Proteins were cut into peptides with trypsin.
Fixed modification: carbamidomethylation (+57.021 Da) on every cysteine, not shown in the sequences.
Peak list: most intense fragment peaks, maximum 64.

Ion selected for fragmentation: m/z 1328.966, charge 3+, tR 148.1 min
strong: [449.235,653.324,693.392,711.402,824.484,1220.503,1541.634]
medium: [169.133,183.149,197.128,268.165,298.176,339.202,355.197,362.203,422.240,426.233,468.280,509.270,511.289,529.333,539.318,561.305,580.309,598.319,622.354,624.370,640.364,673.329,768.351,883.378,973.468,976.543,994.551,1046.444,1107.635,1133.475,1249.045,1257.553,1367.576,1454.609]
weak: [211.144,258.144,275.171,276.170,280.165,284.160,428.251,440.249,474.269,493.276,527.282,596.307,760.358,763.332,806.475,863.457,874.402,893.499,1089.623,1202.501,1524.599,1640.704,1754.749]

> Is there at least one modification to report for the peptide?
No modification to report.

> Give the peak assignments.
275.171 → y2 +QK
362.203 → y3 +S
449.235 → y4 +S
596.307 → y5 +F
653.324 → y6 +G
768.351 → y7 +D
883.378 → y8 +D
1046.444 → y9 +Y
1133.475 → y10 +S
1220.503 → y11 +S
1367.576 → y12 +F
1454.609 → y13 +S
1541.634 → y14 +S
1640.704 → y15 +V
1754.749 → y16 +N
1257.553 → y24(2+)
298.176 → b3 +ISP
468.280 → b5 +VA
539.318 → b6 +A
640.364 → b7 +T
711.402 → b8 +A
824.484 → b9 +I
258.144 → y2-NH3
1202.501 → y11-H2O
1524.599 → y14-NH3
1249.045 → y24-NH3(2+)
280.165 → b3-H2O
622.354 → b7-H2O
693.392 → b8-H2O
806.475 → b9-H2O
994.551 → b11-H2O
1107.635 → b12-H2O
169.133 → PV-CO internal
183.149 → PL-CO internal
197.128 → PV internal
211.144 → PL internal
268.165 → PVA internal
284.160 → SPV internal
339.202 → PVAA internal
355.197 → SPVA internal
440.249 → PVAAT internal
511.289 → PVAATA internal

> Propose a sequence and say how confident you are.
ISPVAATAISTIQSMPLSGFGNSNVSSFSSYDDGFSSQK (prob. 99%)